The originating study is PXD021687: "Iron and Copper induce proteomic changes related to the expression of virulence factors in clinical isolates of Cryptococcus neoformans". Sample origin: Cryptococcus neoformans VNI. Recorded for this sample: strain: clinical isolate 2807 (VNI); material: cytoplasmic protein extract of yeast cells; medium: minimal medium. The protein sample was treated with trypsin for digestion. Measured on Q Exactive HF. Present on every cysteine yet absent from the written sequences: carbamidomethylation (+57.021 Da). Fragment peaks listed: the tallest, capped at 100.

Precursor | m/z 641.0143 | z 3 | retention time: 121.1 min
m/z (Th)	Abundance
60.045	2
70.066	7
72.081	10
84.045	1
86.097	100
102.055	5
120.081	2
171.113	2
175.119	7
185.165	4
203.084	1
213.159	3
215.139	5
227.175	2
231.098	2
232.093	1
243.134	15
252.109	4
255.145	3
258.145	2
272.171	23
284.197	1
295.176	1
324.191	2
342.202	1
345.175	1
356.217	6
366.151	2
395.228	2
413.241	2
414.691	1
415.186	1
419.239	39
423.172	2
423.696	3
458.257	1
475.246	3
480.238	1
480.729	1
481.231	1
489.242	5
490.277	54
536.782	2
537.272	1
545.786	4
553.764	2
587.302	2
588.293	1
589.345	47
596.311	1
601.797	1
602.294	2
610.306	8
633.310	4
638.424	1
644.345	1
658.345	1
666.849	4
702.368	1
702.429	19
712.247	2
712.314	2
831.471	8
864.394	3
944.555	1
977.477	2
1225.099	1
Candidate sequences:
* NHNGPLSSGLLELVAFPR [near certain]
Molecular formula: C86H137N25O25; Precursor error: -0.4 ppm; Matched intensity: 94%; Backbone bonds with an ion: 13 of 17; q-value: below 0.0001; Protein: Glucose-methanol-choline oxidoreductase (CNAG_05258, J9VS38); Residues: 350-367; Species: Cryptococcus neoformans; Measured neutral mass: 1920.021 Da; Residues the ladder does not order: N1-H2, P5-L6, S7-G9
Peak assignments:
86.097: immonium L/I
490.277: y4
589.345: y5
419.239: y3
272.171: y2
702.429: y6
243.134: internal-LE
72.081: immonium V
610.306: b12++
831.471: y7
175.119: y1
70.066: immonium P
356.217: internal-LLE
215.139: internal-LE-CO
489.242: b10++
102.055: immonium E
545.786: b11++
185.165: internal-LV-CO
252.109: b2
633.310: b6
666.849: b13++
213.159: internal-LV
423.696: b9-H2O++
255.145: y2-NH3
864.394: b9
977.477: b10
60.045: immonium S
324.191: internal-ELV-H2O
258.145: internal-SGL
536.782: b11-H2O++
227.175: internal-LL
423.172: b4
120.081: immonium F
602.294: b12-NH3++ 13C
171.113: internal-GL
413.241: internal-GLLE
366.151: b3
84.045: immonium E-H2O
480.238: b10-H2O++
345.175: internal-LSSG
342.202: internal-ELV
944.555: y8
295.176: y5++
284.197: internal-GLL
232.093: internal-SSG
601.797: b12-NH3++
481.231: b10-NH3++ 13C
480.729: b10-NH3++
537.272: b11-NH3++
203.084: b4-H2O++